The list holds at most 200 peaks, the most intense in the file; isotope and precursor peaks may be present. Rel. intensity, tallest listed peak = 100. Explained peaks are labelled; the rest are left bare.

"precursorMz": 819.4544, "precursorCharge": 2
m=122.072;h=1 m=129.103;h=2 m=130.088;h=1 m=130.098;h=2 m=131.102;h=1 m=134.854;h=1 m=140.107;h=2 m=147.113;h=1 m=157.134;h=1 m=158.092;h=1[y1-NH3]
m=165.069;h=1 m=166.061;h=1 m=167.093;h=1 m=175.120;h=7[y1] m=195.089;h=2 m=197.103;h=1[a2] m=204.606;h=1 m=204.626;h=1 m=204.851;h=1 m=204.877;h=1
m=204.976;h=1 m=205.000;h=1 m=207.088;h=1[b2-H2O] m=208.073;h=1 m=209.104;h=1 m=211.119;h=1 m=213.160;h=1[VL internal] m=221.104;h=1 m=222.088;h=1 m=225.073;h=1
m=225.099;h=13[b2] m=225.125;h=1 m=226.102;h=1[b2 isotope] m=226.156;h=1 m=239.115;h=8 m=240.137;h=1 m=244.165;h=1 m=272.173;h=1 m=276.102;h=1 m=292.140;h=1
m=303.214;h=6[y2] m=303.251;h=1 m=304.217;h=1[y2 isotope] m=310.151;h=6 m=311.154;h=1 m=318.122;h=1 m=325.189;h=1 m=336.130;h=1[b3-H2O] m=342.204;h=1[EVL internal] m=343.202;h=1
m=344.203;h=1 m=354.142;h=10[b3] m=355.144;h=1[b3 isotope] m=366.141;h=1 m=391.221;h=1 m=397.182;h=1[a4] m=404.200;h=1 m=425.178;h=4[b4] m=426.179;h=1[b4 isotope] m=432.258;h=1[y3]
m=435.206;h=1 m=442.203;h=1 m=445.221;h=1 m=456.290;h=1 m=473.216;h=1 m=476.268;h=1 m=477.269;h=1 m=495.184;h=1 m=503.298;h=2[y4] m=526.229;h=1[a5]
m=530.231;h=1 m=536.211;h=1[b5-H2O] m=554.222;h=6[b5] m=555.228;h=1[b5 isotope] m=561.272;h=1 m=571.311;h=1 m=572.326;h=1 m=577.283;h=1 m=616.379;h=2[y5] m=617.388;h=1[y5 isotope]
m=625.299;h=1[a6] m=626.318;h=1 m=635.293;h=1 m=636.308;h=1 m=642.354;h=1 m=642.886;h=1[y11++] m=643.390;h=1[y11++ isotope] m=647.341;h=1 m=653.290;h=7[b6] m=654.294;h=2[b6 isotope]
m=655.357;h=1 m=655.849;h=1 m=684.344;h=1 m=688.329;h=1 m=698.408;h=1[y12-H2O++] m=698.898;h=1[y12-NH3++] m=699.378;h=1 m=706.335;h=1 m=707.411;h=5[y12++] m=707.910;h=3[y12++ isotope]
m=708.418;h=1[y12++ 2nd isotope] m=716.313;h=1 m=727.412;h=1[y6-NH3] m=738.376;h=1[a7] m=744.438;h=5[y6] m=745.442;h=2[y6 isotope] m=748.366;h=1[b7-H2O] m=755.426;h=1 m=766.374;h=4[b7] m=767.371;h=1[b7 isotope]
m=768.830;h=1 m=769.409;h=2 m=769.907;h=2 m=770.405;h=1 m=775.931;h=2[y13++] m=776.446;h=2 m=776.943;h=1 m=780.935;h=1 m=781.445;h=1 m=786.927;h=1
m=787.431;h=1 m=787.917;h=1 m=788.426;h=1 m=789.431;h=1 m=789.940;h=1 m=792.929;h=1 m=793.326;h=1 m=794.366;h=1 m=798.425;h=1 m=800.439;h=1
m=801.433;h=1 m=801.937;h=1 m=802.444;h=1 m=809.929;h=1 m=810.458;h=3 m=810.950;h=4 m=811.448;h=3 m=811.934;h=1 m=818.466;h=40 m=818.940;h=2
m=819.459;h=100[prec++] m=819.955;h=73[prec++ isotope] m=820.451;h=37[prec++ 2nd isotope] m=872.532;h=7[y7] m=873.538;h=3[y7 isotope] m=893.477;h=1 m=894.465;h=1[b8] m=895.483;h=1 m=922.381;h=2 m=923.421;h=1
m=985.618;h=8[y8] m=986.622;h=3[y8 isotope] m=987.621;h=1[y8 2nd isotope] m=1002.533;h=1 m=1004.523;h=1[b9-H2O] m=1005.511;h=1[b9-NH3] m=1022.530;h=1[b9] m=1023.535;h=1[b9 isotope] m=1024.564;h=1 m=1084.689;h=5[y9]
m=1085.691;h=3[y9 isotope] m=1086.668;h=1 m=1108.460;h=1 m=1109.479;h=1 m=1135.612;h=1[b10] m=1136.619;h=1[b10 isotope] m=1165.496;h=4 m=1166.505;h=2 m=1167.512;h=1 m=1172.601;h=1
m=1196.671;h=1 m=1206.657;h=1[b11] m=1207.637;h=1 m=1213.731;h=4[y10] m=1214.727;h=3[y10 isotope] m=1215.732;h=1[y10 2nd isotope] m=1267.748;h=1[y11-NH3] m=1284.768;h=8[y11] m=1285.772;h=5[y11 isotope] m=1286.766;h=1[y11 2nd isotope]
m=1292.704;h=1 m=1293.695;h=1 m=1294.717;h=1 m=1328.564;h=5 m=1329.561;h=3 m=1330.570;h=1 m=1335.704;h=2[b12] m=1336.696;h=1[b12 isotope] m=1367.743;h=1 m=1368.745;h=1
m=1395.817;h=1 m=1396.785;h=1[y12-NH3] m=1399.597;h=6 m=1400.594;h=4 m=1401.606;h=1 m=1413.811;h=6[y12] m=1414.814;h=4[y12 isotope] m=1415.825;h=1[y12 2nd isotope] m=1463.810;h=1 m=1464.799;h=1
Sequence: SHEAEVLKQLAEKR - 99%
Elemental formula: C70H120N22O23 | Error: +2.8 ppm | Matched intensity: 69% | Bond coverage: 13 of 13 | Protein match: Stathmin (STMN1, P16949) | Location: 63-76 | Protein's organism: Homo sapiens | Precursor neutral mass: 1636.894 Da | Residues whose order the peaks leave open: none

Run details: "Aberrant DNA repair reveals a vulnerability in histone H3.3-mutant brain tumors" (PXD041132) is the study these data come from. Sample source (organism): Homo sapiens. Experimental condition: strain: U2OS; material: cells (histone gel bands from total extract). enzyme=trypsin. How were the spectra acquired? On Q Exactive HF, using HCD.